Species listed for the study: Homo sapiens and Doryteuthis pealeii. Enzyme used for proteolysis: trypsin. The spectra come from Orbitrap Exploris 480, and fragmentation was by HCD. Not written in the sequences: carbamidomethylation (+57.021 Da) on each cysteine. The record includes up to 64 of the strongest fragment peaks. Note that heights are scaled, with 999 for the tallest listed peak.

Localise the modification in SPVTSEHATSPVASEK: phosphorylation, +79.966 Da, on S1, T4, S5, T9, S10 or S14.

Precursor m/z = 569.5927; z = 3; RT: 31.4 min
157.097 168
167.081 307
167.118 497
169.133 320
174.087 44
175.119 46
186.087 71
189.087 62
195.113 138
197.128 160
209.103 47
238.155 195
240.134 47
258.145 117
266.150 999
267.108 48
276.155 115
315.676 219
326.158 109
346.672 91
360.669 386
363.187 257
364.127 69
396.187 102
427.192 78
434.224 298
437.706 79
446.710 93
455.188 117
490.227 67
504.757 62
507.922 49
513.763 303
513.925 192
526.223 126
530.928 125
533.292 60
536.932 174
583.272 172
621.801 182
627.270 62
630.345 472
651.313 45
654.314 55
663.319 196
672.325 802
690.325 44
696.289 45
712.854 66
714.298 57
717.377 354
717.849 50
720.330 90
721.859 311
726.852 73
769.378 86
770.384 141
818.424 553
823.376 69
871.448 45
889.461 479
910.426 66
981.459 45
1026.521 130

Agreement with y13++ at 672.325, y14++ at 721.859 and y15++ at 770.384 is found for S1 but not for T4. S1 accounts for y12++ at 621.801, y13++ at 672.325 and y14++ at 721.859, which S5 cannot do. The signal assigned to y13++ at 672.325, y8 at 818.424 and y9 at 889.461 is compatible with S1 and not with T9. S1 carries the modification: S(ph)PVTSEHATSPVASEK.

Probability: 99%
Identified fragments: b2-H3PO4 at 167.081, int PV-CO at 169.133, int TS at 189.087, int PV at 197.128, y4-NH3++ at 209.103, y2-H2O at 258.145, b3-H3PO4 at 266.150, int EH at 267.108, y2 at 276.155, y6++ at 315.676, b7-H3PO4++ at 360.669, y3 at 363.187, b3 at 364.127, b8-H3PO4++ at 396.187, y4 at 434.224, b9-H3PO4++ at 446.710, int TSEH at 455.188, b10-H3PO4++ at 490.227, y10-H2O++ at 504.757, y10++ at 513.763, y15+++ at 513.925, y5 at 533.292, precursor-H3PO4+++ at 536.932, b6-H3PO4 at 583.272, y12++ at 621.801, y6 at 630.345, int PVTSEH at 651.313, y13-H2O++ at 663.319, y13++ at 672.325, y14-H2O++ at 712.854, y7 at 717.377, b7-H3PO4 at 720.330, y14++ at 721.859, y15++ at 770.384, y8 at 818.424, y9-H2O at 871.448, y9 at 889.461, y10 at 1026.521